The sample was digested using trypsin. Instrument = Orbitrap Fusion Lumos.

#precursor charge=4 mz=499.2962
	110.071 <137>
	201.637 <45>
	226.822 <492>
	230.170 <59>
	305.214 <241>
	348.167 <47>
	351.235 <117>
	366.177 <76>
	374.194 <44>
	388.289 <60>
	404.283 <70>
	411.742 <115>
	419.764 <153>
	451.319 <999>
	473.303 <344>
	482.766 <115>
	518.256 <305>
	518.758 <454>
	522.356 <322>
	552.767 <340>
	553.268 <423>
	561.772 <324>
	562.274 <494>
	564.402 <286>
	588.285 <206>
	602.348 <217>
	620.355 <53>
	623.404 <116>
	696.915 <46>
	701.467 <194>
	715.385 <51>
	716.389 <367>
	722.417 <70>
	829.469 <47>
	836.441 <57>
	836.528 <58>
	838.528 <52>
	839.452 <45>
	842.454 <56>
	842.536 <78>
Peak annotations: 451.319 = y1 | 564.402 = y2 | 701.467 = y3 | 351.235 = y3^2 | 838.528 = y4 | 419.764 = y4^2 | 696.915 = y9^2 | 473.303 = b2 | 602.348 = b3 | 716.389 = b4 | 829.469 = b5 | 348.167 = int(EVH-H2O) | 366.177 = int(EVH) | 374.194 = int(VHH) | 110.071 = imm H | 305.214 = intact tag
First choice: (tmtpro)-PAENIVEVHHLK(tmtpro) 0.99
Modifications: a TMTpro tag on the N-terminus and a TMTpro tag on K12
Molecular formula: C78[13C]14H150N20[15N]4O24
Theoretical neutral mass: 1993.1606 Da
Share of listed intensity explained: 43%
Bond coverage: 8 of 11
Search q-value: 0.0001